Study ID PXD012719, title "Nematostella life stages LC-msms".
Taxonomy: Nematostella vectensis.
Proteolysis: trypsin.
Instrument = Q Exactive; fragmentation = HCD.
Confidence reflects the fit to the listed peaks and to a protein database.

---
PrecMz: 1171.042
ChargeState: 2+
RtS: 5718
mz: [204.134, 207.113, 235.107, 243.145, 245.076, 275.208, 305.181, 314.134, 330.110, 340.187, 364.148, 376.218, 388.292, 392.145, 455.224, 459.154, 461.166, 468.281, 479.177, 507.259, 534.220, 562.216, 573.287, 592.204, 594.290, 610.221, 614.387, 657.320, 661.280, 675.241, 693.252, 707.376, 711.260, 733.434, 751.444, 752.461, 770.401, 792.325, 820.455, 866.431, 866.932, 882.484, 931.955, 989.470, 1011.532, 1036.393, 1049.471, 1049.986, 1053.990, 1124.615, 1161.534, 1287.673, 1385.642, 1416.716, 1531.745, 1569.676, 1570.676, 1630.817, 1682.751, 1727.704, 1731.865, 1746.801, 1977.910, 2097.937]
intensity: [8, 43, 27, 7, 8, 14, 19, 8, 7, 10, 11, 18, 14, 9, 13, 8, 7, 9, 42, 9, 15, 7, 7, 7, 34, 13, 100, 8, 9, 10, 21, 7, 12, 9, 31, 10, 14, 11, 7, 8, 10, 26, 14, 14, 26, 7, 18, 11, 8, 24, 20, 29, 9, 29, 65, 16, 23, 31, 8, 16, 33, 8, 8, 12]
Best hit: SFEDMTVDEYLEMHPELKK [99%]
Molecular formula: C103H157N23O35S2 | Monoisotopic mass: 2340.0654 Da | Share of listed intensity explained: 68% | Backbone bonds with an ion: 15 of 18 | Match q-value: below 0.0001 | Taxon: Nematostella vectensis | Neutral mass: 2340.069 Da | Order taken from the database: S1-F2, P15-E16
Fragment assignments: 275.208 = y(2); 388.292 = y(3); 614.387 = y(5); 751.444 = y(6); 882.484 = y(7); 1011.532 = y(8); 1124.615 = y(9); 1287.673 = y(10); 1416.716 = y(11); 1531.745 = y(12); 1630.817 = y(13); 1731.865 = y(14); 866.431 = y(14)^2; 931.955 = y(15)^2; 1977.910 = y(16); 989.470 = y(16)^2; 1053.990 = y(17)^2; 235.107 = b(2); 364.148 = b(3); 479.177 = b(4); 610.221 = b(5); 711.260 = b(6); 1727.704 = b(14); 733.434 = y(6)-H2O; 461.166 = b(4)-H2O; 592.204 = b(5)-H2O; 693.252 = b(6)-H2O; 792.325 = b(7)-H2O; 1036.393 = b(9)-H2O; 207.113 = a(2); 245.076 = int ED; 340.187 = int PEL; 392.145 = int FED; 468.281 = int PELK; 866.932 = y(14)^2 M+1